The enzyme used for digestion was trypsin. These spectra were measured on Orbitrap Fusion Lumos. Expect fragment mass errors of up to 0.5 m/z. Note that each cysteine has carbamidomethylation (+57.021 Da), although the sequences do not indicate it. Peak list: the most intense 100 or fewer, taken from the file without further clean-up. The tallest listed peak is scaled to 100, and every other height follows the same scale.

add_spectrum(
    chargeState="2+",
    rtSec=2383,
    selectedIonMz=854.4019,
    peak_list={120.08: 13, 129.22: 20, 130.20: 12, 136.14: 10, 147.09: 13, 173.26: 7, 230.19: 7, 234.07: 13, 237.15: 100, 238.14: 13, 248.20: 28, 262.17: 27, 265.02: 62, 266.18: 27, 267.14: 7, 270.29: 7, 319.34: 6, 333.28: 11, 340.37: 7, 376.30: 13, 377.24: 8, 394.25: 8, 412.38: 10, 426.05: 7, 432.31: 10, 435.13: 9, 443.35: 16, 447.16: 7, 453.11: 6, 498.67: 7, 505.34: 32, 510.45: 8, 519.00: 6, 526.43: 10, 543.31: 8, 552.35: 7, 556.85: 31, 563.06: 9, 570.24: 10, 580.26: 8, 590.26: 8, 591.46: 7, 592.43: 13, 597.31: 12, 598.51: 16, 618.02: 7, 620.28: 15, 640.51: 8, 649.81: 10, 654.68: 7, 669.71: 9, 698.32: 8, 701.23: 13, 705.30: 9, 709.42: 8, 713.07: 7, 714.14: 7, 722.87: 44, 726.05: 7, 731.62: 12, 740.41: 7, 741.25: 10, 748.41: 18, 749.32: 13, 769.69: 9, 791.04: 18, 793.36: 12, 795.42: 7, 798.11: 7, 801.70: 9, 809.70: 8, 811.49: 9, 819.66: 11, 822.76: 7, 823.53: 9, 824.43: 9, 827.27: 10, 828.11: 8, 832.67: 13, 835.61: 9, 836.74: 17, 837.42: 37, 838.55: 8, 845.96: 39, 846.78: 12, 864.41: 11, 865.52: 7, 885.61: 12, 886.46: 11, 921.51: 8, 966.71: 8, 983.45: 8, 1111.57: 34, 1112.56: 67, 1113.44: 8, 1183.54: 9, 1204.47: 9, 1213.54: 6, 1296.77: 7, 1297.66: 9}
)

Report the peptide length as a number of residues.
The peptide is 15 residues long.

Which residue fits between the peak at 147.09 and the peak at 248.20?
It works out to 101.11, which fits threonine (T) (residue mass 101.05).

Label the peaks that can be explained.
y1 (147.09), y2 (248.20), y3 (319.34), y4 (376.30), y5 (505.34), y6 (620.28), y7 (748.41), y8 (885.61), y8++ (443.35), y10 (1111.57), y12 (1296.77), b2 (265.02), b5 (597.31), b7 (823.53), y1-H2O (129.22), y2-H2O (230.19), b3-H2O (394.25), b5-NH3 (580.26), a2 (237.15), imm. F (120.08), imm. Y (136.14)

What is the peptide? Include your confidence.
TYFNAPEHKDEGATK
Probability: 0.99
Other candidates: none